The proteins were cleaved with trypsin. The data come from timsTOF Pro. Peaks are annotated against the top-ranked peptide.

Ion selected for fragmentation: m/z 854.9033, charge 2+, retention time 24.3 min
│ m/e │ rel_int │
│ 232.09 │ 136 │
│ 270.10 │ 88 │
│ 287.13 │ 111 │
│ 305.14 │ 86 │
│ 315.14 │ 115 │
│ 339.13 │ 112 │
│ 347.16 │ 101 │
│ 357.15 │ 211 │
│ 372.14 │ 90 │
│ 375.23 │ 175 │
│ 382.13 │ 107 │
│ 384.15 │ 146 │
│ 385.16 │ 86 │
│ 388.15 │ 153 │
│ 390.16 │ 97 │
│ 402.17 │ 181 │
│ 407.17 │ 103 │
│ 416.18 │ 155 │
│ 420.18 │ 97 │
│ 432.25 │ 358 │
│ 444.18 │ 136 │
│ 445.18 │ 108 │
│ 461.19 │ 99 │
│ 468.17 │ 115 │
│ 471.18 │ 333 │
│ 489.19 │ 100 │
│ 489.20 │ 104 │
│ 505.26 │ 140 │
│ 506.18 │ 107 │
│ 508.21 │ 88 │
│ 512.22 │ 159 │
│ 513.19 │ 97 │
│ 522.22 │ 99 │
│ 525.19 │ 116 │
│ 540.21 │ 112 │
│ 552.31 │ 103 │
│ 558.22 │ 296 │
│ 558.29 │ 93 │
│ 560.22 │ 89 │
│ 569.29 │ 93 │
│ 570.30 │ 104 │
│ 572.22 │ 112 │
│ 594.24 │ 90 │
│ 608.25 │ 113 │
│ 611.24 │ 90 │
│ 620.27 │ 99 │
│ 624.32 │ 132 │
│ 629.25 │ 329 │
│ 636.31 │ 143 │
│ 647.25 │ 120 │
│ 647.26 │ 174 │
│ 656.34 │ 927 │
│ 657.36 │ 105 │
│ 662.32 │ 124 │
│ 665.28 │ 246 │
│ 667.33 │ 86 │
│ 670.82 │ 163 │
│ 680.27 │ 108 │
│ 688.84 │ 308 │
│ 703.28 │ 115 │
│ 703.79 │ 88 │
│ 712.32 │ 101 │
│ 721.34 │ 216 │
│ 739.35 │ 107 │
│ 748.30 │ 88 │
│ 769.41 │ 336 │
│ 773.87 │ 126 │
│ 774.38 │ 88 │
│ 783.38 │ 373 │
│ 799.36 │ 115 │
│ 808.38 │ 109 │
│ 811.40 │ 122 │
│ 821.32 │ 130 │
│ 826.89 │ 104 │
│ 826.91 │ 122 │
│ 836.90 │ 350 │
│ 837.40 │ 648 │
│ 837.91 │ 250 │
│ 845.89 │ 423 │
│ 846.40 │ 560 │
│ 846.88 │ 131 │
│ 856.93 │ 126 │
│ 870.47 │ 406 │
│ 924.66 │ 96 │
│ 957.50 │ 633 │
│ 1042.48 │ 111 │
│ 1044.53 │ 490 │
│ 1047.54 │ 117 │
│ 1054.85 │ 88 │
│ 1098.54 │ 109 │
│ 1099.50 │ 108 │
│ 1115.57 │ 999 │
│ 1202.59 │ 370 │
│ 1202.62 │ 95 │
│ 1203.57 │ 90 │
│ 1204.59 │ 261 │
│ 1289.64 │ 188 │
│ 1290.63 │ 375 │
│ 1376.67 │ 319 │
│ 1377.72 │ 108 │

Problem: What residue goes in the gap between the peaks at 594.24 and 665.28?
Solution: The separation is 71.04, consistent with alanine (A) at residue mass 71.04.

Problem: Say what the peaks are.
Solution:
y3	375.23
y4	432.25
y6	656.34
y7	769.41
y8	870.47
y9	957.50
y10	1044.53
y11	1115.57
y11++	558.29
y12	1202.59
y13	1289.64
y14	1376.67
y14++	688.84
y15++	739.35
b3	232.09
b5	420.18
b7	594.24
b8	665.28
y11-NH3	1098.54
y13-H2O++	636.31
y16-H2O++	773.87
y16-NH3++	774.38
b5-H2O	402.17
b6-H2O	489.19
b8-H2O	647.26
b10-H2O	821.32
prec-H2O++	845.89
prec-NH3++	846.40
internal ASST	347.16

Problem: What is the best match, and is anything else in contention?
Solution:
* GSSTSSSASSTLSHGEVK: confident

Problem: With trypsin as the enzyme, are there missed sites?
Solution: No site was missed.

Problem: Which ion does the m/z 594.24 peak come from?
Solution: Peak m/z 594.24 -> b7: the first 7 residues (GSSTSSS), charge 1+.